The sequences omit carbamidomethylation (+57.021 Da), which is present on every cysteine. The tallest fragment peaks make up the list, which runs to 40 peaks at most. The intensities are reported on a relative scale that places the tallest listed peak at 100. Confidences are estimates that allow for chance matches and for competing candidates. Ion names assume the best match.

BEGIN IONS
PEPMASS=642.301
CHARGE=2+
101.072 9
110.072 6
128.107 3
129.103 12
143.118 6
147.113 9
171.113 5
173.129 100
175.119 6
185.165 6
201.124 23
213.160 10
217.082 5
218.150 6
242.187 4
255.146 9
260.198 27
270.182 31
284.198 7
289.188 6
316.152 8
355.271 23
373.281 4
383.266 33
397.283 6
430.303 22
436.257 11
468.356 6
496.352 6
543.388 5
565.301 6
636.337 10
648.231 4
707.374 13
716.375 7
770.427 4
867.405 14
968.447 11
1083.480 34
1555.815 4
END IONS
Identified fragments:
ion	m/z
y1 +K	147.11
y2 +A	218.15
y3 +A	289.19
y4 +F	436.26
y5 +E	565.30
y6 +A	636.34
y7 +A	707.37
y8 +C	867.41
y9 +T	968.45
y10 +D	1083.48
b2 +TV	201.12
b3 +D	316.15
y1-H2O	129.10
a2	173.13
int(DT)	217.08
Leading candidate: TVDTCAAEFAAK
Estimated confidence: 99%
Not ruled out: none
Chemical formula: C54H86N14O20S
Bonds covered: 10 of 11
Protein match: Carbamoyl phosphate synthase large chain (carB, A0ABY3ZFN0)
Neutral mass: 1282.587 Da

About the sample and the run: The analysed material came from Streptomyces rimosus subsp. rimosus. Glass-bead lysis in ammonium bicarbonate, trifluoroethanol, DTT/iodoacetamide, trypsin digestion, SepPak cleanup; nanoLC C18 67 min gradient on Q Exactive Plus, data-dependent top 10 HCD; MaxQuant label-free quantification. Conditions of this sample: material: cells. Enzyme: trypsin. Charge deconvolution was applied to those fragments whose charge was readable.